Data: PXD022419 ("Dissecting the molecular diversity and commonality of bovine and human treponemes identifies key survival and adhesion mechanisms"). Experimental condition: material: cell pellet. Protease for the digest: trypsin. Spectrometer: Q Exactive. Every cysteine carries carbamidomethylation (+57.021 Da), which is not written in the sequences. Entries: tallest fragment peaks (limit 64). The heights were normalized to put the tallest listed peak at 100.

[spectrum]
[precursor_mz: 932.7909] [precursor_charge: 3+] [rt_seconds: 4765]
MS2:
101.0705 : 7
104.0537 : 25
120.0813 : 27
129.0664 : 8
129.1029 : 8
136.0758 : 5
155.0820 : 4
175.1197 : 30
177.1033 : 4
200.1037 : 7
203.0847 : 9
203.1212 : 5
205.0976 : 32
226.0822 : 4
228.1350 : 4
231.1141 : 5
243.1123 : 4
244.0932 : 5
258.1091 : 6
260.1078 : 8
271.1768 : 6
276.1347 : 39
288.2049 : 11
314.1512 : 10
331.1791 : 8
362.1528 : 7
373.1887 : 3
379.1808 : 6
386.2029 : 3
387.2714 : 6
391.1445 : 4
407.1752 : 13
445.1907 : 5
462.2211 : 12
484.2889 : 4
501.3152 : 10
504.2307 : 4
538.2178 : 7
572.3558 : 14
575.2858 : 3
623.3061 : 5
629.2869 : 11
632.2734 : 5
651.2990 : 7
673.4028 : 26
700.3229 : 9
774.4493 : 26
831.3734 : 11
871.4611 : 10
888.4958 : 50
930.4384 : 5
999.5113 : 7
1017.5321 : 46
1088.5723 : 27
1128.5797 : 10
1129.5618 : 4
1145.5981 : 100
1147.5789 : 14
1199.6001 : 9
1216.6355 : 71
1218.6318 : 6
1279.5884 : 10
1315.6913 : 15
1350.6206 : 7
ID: FGAMMLAQDKADAMVAGAENTTANVLR
Chance of being right: 99%
Elemental formula: C117H194N34O39S3
Theoretical neutral mass: 2795.3405 Da
Error: +3.7 ppm
Share of listed intensity explained: 82%
Bonds covered: 20 of 26
From protein: Phosphate acetyltransferase (HMPREF9195_00377, A0AA87NUD3)
Measured neutral mass: 2795.351 Da
Peak assignments: y11 at 1145.60, y12 at 1216.64, y8 at 888.50, y9 at 1017.53, b3 at 276.13, b2 at 205.10, y1 at 175.12, imm. F at 120.08, y10 at 1088.57, y6 at 673.40, y7 at 774.45, imm. M at 104.05, y13 at 1315.69, y5 at 572.36, b4 at 407.18, y2 at 288.20, y8-NH3 at 871.46, y11-NH3 at 1128.58, b12 at 1279.59, y4 at 501.32, int. AM at 203.08, y12-NH3 at 1199.60, int. GAM at 260.11, int. GA at 129.07, y9-H2O at 999.51, imm. Q at 101.07, b13 at 1350.62, b5 at 538.22, int. AQ at 200.10, b6 at 651.30, y2-NH3 at 271.18, int. ADA at 258.11, y3 at 387.27, a4 at 379.18, a6 at 623.31, int. QD at 244.09, y4-NH3 at 484.29, int. VAG at 228.14, a2 at 177.10, int. AMVA at 373.19, int. KADA at 386.20